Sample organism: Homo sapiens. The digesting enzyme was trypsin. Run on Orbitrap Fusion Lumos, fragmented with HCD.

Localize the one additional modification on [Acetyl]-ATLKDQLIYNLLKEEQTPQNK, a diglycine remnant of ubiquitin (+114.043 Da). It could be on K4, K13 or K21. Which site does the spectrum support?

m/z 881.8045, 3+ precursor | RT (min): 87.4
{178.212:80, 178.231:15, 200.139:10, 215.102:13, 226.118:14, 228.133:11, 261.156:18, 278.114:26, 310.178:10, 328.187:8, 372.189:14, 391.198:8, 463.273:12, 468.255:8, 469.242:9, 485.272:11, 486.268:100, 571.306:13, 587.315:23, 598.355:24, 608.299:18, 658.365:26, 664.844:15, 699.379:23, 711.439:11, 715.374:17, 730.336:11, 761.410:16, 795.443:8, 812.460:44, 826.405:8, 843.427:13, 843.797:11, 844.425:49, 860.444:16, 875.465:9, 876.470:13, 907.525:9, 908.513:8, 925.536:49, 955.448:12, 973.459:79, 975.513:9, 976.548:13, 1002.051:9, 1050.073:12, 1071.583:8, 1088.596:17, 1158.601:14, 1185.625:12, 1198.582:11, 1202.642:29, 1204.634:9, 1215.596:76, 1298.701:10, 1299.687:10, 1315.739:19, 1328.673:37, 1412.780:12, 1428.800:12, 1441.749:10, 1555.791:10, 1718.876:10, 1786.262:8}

Putting the modification on K13 matches y4 at 486.268, y7 at 844.425 and y8 at 973.459; putting it on K21 does not. Take b7 at 812.460, b8 at 925.536 and y9 at 1215.596: this evidence fits K13 and not K4. The peptide is [Acetyl]-ATLKDQLIYNLLK[GG]EEQTPQNK; the site is K13.

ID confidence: confident, 99%
Fragment assignments: 261.16 -> y2, 486.27 -> y4, 587.32 -> y5, 715.37 -> y6, 844.43 -> y7, 973.46 -> y8, 1215.60 -> y9, 608.30 -> y9++, 1328.67 -> y10, 664.84 -> y10++, 1441.75 -> y11, 1555.79 -> y12, 1718.88 -> y13, 1158.60 -> y18++, 215.10 -> b2, 328.19 -> b3, 571.31 -> b5, 699.38 -> b6, 812.46 -> b7, 925.54 -> b8, 463.27 -> b8++, 1088.60 -> b9, 1202.64 -> b10, 1315.74 -> b11, 658.37 -> b11++, 1428.80 -> b12, 372.19 -> y3-NH3, 468.26 -> y4-H2O, 469.24 -> y4-NH3, 826.41 -> y7-H2O, 955.45 -> y8-H2O, 1198.58 -> y9-NH3, 310.18 -> b3-H2O, 907.53 -> b8-H2O, 908.51 -> b8-NH3, 1071.58 -> b9-NH3, 1185.63 -> b10-NH3, 1298.70 -> b11-NH3, 200.14 -> int. NL-CO, 226.12 -> int. PQ, 228.13 -> int. NL, 278.11 -> int. YN, 391.20 -> int. IYN, 485.27 -> int. LK[GG]E, 598.36 -> int. LLK[GG]E